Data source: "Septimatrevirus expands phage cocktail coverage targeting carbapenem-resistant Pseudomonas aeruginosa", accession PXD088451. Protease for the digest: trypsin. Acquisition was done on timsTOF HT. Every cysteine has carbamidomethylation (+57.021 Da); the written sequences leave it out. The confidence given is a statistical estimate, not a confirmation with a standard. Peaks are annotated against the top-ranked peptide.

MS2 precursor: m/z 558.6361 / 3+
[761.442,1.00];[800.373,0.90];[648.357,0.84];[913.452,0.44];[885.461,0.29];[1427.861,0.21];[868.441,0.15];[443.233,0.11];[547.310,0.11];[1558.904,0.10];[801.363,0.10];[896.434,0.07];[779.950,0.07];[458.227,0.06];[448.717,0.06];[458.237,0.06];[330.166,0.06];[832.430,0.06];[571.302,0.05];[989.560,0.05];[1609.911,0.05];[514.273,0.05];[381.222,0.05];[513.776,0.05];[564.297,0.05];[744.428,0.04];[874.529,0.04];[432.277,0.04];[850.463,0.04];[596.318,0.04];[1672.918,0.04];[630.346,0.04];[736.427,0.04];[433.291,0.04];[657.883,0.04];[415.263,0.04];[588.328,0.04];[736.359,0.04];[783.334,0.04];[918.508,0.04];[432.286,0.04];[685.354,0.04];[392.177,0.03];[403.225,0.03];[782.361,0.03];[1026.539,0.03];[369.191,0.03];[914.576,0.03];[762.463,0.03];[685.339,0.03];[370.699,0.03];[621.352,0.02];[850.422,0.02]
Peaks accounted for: y7 761.442 | b7 800.373 | y6 648.357 | b8 913.452 | a8 885.461 | y5 547.310 | b8-NH3 896.434 | b8-NH3 2+ 448.717 | internal ITD 330.166 | b5 571.302 | y9 989.560 | b9 2+ M+1 514.273 | y7 2+ 381.222 | b9 2+ 513.776 | b10 2+ 564.297 | y7-NH3 744.428 | y8 874.529 | y6-H2O 630.346 | y4-NH3 415.263 | b7-NH3 783.334 | y4 432.286 | b7-NH3 2+ 392.177 | b7-H2O 782.361 | b9 1026.539 | b6 685.339
Suggested sequence: GM[Oxidation]RPLNDIITDLATK [very high, 99%]
Calculated mass: 1672.8818 Da | Error: +2.8 ppm | Explained intensity: 73% | Bond coverage: 7 of 14 | Protein match: Internal (Core) protein (A0A6M4B765) | Residues the ladder does not order: G1-L5, L12-K15